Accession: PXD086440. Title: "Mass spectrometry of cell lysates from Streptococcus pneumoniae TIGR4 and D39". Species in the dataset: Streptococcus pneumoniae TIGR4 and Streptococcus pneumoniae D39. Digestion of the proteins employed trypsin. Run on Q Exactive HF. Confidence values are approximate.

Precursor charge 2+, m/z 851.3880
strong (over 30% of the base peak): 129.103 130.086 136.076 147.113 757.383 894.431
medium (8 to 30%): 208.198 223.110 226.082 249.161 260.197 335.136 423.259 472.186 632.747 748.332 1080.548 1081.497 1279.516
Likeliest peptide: YSQNEWHGNYYLK
Conf.: probable
Molecular formula: C79H104N20O23
Monoisotopic mass: 1700.7583 Da
Neutral mass: 1700.761 Da
Assignments: 129.10: y1-H2O, 130.09: y1-NH3, 136.08: Y immonium, 147.11: y1, 223.11: a2, 260.20: y2, 335.14: GNY internal, 423.26: y3, 757.38: y6, 894.43: y7, 1279.52: b10